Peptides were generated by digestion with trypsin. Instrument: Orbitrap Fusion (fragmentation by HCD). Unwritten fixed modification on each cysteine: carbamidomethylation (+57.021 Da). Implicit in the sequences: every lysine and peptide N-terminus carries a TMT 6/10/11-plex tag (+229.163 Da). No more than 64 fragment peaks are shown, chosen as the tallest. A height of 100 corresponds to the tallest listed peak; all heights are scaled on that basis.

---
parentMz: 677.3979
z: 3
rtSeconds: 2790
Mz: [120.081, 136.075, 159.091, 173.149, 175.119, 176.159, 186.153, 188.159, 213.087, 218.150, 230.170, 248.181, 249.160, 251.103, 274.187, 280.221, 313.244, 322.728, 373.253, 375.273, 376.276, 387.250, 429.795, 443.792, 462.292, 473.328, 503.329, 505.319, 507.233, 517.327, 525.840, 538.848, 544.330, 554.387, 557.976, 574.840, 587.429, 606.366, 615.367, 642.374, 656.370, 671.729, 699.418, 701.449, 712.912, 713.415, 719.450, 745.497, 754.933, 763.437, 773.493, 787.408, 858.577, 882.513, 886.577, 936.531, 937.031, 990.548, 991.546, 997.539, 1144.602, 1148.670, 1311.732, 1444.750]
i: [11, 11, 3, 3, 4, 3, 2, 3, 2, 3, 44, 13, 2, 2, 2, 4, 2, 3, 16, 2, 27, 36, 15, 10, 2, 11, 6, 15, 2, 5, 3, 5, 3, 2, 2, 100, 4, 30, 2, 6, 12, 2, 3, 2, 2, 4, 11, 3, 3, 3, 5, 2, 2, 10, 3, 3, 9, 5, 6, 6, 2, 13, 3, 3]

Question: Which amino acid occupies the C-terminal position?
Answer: K, that is, lysine.

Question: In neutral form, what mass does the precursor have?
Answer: Taking the proton mass 1.00728 off the m/z and then multiplying by 3 gives 2029.172 Da.

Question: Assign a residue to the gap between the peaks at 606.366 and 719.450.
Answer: A gap of 113.084 fits leucine or isoleucine (L/I), residue mass 113.084.

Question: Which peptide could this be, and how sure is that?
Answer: KGELFDYLTEK (prob. 99%)

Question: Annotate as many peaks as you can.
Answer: 376.28 [y1+], 505.32 [y2+], 606.37 [y3+], 719.45 [y4+], 882.51 [y5+], 997.54 [y6+], 1144.60 [y7+], 587.43 [b1+], 322.73 [b2++], 773.49 [b3+], 387.25 [b3++], 886.58 [b4+], 443.79 [b4++], 517.33 [b5++], 1148.67 [b6+], 574.84 [b6++], 1311.73 [b7+], 656.37 [b7++], 712.91 [b8++], 763.44 [b9++], 745.50 [a3+], 858.58 [a4+], 120.08 [F immonium], 136.08 [Y immonium], 230.17 [tag ion]

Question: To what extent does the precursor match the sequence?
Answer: Taking 677.3974 as the calculated m/z, the error equals +0.7 ppm.

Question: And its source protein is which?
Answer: Phosphorylase b kinase gamma catalytic chain, liver/testis isoform (Phkg2, P31325), residues 112 to 122.

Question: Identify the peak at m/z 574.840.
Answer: The m/z 574.840 peak is b6++, meaning the first 6 residues (KGELFD), charge 2+.